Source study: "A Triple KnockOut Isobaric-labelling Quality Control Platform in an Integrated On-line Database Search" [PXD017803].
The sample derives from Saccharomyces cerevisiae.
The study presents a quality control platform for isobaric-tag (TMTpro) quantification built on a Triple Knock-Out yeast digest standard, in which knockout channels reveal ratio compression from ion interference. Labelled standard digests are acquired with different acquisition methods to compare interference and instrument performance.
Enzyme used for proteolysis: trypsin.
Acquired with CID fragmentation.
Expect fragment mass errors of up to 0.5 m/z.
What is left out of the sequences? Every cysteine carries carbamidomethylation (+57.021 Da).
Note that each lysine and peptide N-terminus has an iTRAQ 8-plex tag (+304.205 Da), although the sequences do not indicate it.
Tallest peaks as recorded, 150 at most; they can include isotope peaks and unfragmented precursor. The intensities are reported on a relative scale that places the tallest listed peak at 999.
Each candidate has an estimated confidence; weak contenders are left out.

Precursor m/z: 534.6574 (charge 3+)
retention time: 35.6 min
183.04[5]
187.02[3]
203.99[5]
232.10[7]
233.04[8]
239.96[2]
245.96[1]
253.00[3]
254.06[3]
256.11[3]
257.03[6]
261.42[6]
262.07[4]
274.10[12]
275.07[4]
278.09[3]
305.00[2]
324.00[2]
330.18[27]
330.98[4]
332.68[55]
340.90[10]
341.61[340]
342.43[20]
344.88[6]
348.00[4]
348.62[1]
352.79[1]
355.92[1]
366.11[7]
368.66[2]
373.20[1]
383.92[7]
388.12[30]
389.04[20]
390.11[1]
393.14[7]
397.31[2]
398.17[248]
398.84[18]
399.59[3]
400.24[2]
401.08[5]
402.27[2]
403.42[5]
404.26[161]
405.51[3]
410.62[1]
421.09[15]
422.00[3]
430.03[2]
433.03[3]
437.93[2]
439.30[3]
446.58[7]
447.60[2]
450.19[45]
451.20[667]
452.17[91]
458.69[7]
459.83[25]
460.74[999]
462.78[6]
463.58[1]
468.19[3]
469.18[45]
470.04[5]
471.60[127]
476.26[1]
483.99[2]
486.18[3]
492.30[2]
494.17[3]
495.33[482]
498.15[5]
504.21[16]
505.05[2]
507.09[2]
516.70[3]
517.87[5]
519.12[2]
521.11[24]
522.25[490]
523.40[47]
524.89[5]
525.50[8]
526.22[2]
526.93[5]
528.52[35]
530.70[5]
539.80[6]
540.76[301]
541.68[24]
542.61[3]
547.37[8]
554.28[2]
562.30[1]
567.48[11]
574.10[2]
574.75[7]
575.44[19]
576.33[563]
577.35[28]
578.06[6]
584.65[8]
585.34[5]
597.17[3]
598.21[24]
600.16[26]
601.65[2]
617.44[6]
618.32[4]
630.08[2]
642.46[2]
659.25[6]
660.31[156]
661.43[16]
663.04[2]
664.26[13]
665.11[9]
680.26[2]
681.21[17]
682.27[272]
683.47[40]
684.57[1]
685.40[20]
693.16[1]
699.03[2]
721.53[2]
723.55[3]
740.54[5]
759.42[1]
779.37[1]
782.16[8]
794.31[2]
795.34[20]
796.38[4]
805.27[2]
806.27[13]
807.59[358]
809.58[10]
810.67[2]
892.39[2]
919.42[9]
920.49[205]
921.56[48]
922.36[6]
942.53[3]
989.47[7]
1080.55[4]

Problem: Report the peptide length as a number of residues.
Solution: A total of 8 residues.

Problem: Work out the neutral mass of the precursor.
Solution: 1600.950 Da, which is the difference m/z − 1.00728 multiplied by 3.

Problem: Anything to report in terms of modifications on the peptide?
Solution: None.

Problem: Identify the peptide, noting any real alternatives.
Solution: ELIFLCAK
Reliability: firm, 99%

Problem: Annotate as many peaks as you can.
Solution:
341.61,y3(2+)
398.17,y4(2+)
404.26,b4(2+)
451.20,y1
452.17,y1 isotope
460.74,b5(2+)
471.60,y5(2+)
522.25,y2
523.40,y2 isotope
540.76,b6(2+)
576.33,b7(2+)
660.31,b3
661.43,b3 isotope
682.27,y3
795.34,y4
796.38,y4 isotope
807.59,b4
920.49,b5
921.56,b5 isotope

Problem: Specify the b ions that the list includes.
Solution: b3, b4, b5, b6 and b7.

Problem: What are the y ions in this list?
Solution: y1, y2, y3, y4 and y5.

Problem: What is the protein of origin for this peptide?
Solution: Thiosulfate sulfurtransferase RDL2, mitochondrial (RDL2, Q08742), residues 101 to 108.